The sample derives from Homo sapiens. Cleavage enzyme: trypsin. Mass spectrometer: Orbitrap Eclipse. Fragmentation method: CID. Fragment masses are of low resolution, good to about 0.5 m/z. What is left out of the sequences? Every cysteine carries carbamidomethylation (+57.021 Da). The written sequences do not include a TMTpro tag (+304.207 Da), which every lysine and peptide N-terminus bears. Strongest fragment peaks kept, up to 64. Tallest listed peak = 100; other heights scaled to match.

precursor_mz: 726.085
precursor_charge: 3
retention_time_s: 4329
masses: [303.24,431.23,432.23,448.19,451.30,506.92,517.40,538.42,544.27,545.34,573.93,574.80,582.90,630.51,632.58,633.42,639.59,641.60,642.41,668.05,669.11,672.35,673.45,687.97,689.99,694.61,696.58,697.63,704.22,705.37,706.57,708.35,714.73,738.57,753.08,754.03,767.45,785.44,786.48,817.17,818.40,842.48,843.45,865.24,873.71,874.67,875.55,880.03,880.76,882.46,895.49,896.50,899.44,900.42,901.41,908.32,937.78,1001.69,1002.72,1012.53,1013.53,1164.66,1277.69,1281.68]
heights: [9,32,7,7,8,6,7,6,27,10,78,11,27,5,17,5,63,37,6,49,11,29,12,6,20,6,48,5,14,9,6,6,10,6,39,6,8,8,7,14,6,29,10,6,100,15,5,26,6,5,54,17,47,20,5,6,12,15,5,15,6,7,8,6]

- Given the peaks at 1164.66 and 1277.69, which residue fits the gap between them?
  The spacing comes out at 113.03. That corresponds to leucine or isoleucine (L/I), residue mass 113.08.

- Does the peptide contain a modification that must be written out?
  No, there is none to report.

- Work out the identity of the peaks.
  303.24 (y2 +QR); 431.23 (y3 +Q); 544.27 (y4 +L); 672.35 (y5 +Q); 785.44 (y6 +L); 842.48 (y7 +G); 899.44 (y8 +G); 1012.53 (y9 +L); 506.92 (y9 2+); 1281.68 (y12 +PTA); 641.60 (y12 2+); 517.40 (b2 +VI); 895.49 (b5 +SYQ); 1164.66 (b8 +PTA); 582.90 (b8 2+); 1277.69 (b9 +L); 639.59 (b9 2+); 668.05 (b10 2+ +G); 696.58 (b11 2+ +G); 753.08 (b12 2+ +L); 817.17 (b13 2+ +Q); 873.71 (b14 2+ +L); 937.78 (b15 2+ +Q); 1001.69 (b16 2+ +Q); 882.46 (y8-NH3); 632.58 (y12-H2O 2+); 573.93 (b8-H2O 2+); 630.51 (b9-H2O 2+); 432.23 (y3 13C); 545.34 (y4 13C); 673.45 (y5 13C); 843.45 (y7 13C); 896.50 (b5 13C); 900.42 (y8 13C); 1013.53 (y9 13C)

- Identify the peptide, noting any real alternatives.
  VISYQPTALGGLQLQQR, 99%